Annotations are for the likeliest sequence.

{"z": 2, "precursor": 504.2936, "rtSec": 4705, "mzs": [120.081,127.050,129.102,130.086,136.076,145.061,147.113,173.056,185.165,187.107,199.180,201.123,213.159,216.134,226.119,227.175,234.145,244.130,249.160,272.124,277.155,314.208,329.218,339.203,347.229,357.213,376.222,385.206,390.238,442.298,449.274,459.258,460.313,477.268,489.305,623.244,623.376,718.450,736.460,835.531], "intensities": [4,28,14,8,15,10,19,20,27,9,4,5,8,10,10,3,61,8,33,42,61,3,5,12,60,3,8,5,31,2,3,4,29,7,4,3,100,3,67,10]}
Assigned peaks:
mz,ion
147.113,y1
234.145,y2
347.229,y3
460.313,y4
623.376,y5
736.460,y6
835.531,y7
173.056,b2
272.124,b3
385.206,b4
129.102,y1-H2O
130.086,y1-NH3
216.134,y2-H2O
329.218,y3-H2O
442.298,y4-H2O
718.450,y6-H2O
145.061,a2
244.130,a3
357.213,a4
185.165,internal VI-CO
199.180,internal IL-CO
201.123,internal LS
213.159,internal VI
227.175,internal IL
249.160,internal IY-CO
277.155,internal IY
314.208,internal ILS
376.222,internal VIY
390.238,internal IYI
477.268,internal YILS
489.305,internal VIYI
136.076,immonium Y
ID: GDVIYILSK 99%
Mods: none; Error: +2.7 ppm; Share of listed intensity explained: 90%; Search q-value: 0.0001; Stretches of unproven order: G1-D2

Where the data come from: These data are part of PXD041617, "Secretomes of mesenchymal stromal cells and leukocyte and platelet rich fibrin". The sample was sourced from Homo sapiens. Sample details: material: L-PRF conditioned medium; extract: conditioned medium, 3 kDa ultrafiltration. Protease for the digest: trypsin. Acquisition details: instrument LTQ Orbitrap Elite, fragmentation HCD.